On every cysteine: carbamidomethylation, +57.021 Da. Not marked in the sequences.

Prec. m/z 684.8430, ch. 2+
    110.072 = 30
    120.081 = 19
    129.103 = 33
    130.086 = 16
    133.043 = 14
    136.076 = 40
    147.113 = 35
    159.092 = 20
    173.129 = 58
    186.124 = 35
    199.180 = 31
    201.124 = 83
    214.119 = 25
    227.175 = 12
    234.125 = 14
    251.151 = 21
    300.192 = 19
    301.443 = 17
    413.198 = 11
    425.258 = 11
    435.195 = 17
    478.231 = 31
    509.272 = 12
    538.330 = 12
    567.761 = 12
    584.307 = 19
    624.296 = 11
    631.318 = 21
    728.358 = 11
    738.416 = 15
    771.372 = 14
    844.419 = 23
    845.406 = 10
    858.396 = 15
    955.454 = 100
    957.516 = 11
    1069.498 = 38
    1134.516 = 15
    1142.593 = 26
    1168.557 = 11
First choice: SLVNPSFDSQFK
Chance of being right: 99%
Mods: none | Elemental formula: C62H93N15O20 | Calculated mass: 1367.6721 Da | Cleavages seen: 8 of 11 | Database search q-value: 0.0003 | Protein match: Sacsin (sacs2, A0A8N7TE22) | Residues: 1113-1124 | Organism: Danio rerio
Ion assignments:
120.08  imm F
129.10  y1-H2O
130.09  y1-NH3
147.11  y1
173.13  a2
186.12  int(VN-CO)
201.12  b2
214.12  int(VN)
300.19  b3
478.23  y8 2+
509.27  y4
624.30  y5
728.36  b7-NH3
771.37  y6
858.40  y7
955.45  y8
1069.50  y9
1168.56  y10

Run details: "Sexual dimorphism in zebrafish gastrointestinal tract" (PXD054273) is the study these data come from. Sample source (organism): Danio rerio. Experimental condition: material: gastrointestinal tract. Enzyme: trypsin. Instrument: Q Exactive HF; fragmentation: HCD.